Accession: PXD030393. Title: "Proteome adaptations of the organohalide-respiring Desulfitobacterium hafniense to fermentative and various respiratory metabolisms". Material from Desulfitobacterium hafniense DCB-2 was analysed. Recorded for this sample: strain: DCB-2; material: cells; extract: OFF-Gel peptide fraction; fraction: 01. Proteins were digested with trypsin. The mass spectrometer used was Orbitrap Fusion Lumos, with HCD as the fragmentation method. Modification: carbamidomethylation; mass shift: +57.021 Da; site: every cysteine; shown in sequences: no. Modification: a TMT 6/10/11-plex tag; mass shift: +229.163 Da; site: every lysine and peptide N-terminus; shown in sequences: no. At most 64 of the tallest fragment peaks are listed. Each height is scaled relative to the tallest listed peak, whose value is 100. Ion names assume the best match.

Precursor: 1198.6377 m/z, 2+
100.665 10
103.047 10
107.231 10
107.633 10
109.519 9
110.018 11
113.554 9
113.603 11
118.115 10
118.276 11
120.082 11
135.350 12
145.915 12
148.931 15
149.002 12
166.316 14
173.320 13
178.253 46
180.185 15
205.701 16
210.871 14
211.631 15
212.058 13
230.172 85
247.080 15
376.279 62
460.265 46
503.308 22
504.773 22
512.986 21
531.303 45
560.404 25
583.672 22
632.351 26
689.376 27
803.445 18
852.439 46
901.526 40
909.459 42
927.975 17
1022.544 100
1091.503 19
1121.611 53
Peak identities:
| m/z | ion |
|---|---|
| 376.279 | y1 |
| 560.404 | y3 |
| 460.265 | b2 |
| 531.303 | b3 |
| 632.351 | b4 |
| 689.376 | b5 |
| 852.439 | b6 |
| 909.459 | b7 |
| 1022.544 | b8 |
| 1121.611 | b9 |
| 901.526 | y6-CH4SO |
| 503.308 | a3 |
| 120.082 | imm F |
| 230.172 | intact tag |
Candidates, best first:
  TEATGYGLVYFM[+15.9949]EEALK (very strong, 99%)
Molecular formula: C104[13C]8H172N20[15N]2O33S
Precursor mass error: +9.2 ppm
Backbone bonds with an ion: 10 of 16
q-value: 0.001
Protein: Glutamate dehydrogenase (Dhaf_4852, B8G0B1)
Location: 205-221
Protein's organism: Desulfitobacterium hafniense
Observed mass: 2395.261 Da